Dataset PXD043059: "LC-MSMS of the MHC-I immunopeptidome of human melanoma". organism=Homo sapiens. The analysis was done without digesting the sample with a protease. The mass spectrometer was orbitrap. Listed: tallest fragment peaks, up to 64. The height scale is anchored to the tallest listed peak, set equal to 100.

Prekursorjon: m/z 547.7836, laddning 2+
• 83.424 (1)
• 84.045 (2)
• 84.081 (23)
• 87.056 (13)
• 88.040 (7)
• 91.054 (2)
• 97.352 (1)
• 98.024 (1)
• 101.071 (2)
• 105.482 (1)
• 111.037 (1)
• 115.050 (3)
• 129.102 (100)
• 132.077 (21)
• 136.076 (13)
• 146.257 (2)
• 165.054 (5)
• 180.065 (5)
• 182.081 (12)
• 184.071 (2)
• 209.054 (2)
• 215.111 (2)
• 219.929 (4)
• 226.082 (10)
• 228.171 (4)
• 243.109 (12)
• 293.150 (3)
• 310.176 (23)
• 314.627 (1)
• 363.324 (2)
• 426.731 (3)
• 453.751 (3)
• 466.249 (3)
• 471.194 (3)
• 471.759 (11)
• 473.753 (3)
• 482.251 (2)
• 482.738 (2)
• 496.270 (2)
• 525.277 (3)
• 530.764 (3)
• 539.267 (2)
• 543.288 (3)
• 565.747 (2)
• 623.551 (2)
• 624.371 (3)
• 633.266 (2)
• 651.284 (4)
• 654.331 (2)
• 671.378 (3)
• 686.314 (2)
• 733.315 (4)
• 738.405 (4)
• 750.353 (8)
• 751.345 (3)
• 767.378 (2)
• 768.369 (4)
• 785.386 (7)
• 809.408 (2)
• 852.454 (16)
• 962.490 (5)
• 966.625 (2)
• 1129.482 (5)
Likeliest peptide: NQNNKSVKY
Conf.: very high
Modified residues: none; Chemical formula: C46H75N15O16; Precursor mass error: +0.9 ppm; Share of listed intensity explained: 42%; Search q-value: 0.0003; Protein: Eukaryotic translation initiation factor 2-alpha kinase 1 (EIF2AK1, Q9BQI3); Location: 299-307; Observed mass: 1093.553 Da; Order not shown by the fragments: N1-Q2
Assigned peaks:
84.045 → imm(Q-NH3)
84.081 → imm(K-NH3)
87.056 → a1
101.071 → imm(Q)
136.076 → imm(Y)
182.081 → y1
215.111 → a2
226.082 → b2-NH3
243.109 → b2
293.150 → y2-NH3
310.176 → y2
426.731 → y7++
471.194 → b4
482.251 → y8-NH3++
496.270 → y4
539.267 → parent-NH3++
624.371 → y5
686.314 → b6
738.405 → y6
767.378 → b7-H2O
768.369 → b7-NH3
785.386 → b7
852.454 → y7
962.490 → y8-H2O